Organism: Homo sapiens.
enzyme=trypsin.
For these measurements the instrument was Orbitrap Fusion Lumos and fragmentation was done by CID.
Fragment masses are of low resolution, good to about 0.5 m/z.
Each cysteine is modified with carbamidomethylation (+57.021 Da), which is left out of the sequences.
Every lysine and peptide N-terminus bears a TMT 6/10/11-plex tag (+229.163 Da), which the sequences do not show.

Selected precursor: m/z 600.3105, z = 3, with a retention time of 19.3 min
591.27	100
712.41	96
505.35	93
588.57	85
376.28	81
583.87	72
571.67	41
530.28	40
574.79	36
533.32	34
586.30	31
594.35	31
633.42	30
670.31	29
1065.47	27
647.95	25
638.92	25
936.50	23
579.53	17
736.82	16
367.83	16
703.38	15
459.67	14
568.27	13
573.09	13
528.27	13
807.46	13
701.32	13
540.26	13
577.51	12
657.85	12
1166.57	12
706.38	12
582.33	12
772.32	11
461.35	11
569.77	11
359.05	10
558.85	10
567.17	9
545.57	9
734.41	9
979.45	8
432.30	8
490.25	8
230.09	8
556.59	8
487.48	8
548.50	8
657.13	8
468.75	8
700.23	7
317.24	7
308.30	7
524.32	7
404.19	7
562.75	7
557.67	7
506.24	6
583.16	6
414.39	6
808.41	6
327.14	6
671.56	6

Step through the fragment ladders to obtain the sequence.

The 3+ precursor at m/z 600.3105 corresponds to a neutral mass of 1797.910 Da.

The y series is read from the C-terminus and starts from water plus a proton (19.018):
y1 376.28: +357.26 = K(+229.16)
y2 505.35: +129.07 = E
y3 633.42: +128.07 = Q
y4 734.41: +100.99 = T
Subtracting the last y ion from MH+: 1064.51 = a stretch of undetermined residues

For the b series, read from the N-terminus and start from a proton (1.007):
b? 706.38: +705.37 = a stretch of undetermined residues
b? 807.46: +101.08 = T
b? 936.50: +129.04 = E
b? 1065.47: +128.97 = E
b? 1166.57: +101.10 = T
Difference between MH+ less water and the last b ion: 614.34 = a stretch of undetermined residues

Result: [705.37]TEETQEK, incomplete where a mass is shown.

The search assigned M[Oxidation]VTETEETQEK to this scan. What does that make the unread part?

705.37 Da is [TMT6plex]-M[Oxidation]VTE, whose residues add up to 705.357.
The whole peptide comes to 1797.907 Da, against 1797.910 measured.

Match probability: 99%
Fragment ions: y2 = 505.35 | y1 = 376.28 | b8 2+ = 583.87 | b8-H2O 2+ = 574.79 | b7 2+ = 533.32 | precursor-H2O 3+ = 594.35 | y3 = 633.42 | b7 = 1065.47 | b9 2+ = 647.95 | b9-H2O 2+ = 638.92 | b6 = 936.50 | y4 2+ = 367.83 | b5 = 807.46 | b8 = 1166.57 | b4 = 706.38 | y4 = 734.41 | y5 2+ = 432.30 | y2-H2O = 487.48 | b6 2+ = 468.75 | y3 2+ = 317.24 | b7-H2O 2+ = 524.32 | b5 2+ = 404.19 | y2 13C = 506.24 | b5 13C = 808.41